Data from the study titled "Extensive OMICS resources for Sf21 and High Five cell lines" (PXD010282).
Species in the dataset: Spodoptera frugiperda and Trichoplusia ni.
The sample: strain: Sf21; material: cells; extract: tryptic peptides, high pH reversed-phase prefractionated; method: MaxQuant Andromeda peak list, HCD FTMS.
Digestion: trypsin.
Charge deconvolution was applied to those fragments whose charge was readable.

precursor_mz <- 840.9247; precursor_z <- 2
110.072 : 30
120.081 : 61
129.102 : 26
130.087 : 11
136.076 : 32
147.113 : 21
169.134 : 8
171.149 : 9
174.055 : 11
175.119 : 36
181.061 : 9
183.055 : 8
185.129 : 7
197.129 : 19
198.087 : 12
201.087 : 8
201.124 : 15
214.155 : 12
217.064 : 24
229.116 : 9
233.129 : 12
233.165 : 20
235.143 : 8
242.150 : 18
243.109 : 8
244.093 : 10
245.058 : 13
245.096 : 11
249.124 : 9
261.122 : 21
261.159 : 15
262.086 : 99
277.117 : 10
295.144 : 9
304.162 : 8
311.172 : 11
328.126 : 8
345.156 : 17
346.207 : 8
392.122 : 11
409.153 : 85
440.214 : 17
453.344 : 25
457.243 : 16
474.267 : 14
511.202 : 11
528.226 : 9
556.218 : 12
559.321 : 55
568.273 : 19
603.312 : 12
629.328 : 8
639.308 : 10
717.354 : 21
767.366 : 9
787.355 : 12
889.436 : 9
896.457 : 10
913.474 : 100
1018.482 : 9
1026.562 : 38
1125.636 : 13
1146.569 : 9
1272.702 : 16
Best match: M[Oxidation]NFFVLPVNEQAQK
Confidence: 0.99
Mods: oxidation on M1 | Elemental formula: C76H117N19O22S | Monoisotopic mass: 1679.8341 Da | Error: +0.4 ppm | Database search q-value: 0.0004 | Measured neutral mass: 1679.835 Da
Assignments:
110.072 : 30 "n/a"
120.081 : 61 "Imm-F"
129.102 : 26 "y1-H2O"
130.087 : 11 "y1-NH3"
136.076 : 32 "n/a"
147.113 : 21 "y1"
169.134 : 8 "int PV-CO"
171.149 : 9 "n/a"
174.055 : 11 "n/a"
175.119 : 36 "n/a"
181.061 : 9 "n/a"
183.055 : 8 "n/a"
185.129 : 7 "n/a"
197.129 : 19 "int PV"
198.087 : 12 "b2-CH4SO"
201.087 : 8 "n/a"
201.124 : 15 "n/a"
214.155 : 12 "n/a"
217.064 : 24 "n/a"
229.116 : 9 "n/a"
233.129 : 12 "n/a"
233.165 : 20 "n/a"
235.143 : 8 "n/a"
242.150 : 18 "n/a"
243.109 : 8 "n/a"
244.093 : 10 "int NE"
245.058 : 13 "b2-NH3"
245.096 : 11 "n/a"
249.124 : 9 "n/a"
261.122 : 21 "n/a"
261.159 : 15 "n/a"
262.086 : 99 "b2"
277.117 : 10 "n/a"
295.144 : 9 "int FF"
304.162 : 8 "n/a"
311.172 : 11 "int PVN"
328.126 : 8 "n/a"
345.156 : 17 "b3-CH4SO"
346.207 : 8 "y3"
392.122 : 11 "b3-NH3"
409.153 : 85 "b3"
440.214 : 17 "int PVNE"
453.344 : 25 "n/a"
457.243 : 16 "y8++"
474.267 : 14 "y4"
511.202 : 11 "n/a"
528.226 : 9 "a4"
556.218 : 12 "b4"
559.321 : 55 "n/a"
568.273 : 19 "int PVNEQ"
603.312 : 12 "y5"
629.328 : 8 "n/a"
639.308 : 10 "int PVNEQA"
717.354 : 21 "y6"
767.366 : 9 "n/a"
787.355 : 12 "n/a"
889.436 : 9 "n/a"
896.457 : 10 "y8-NH3"
913.474 : 100 "y8"
1018.482 : 9 "n/a"
1026.562 : 38 "y9"
1125.636 : 13 "y10"
1146.569 : 9 "n/a"
1272.702 : 16 "y11"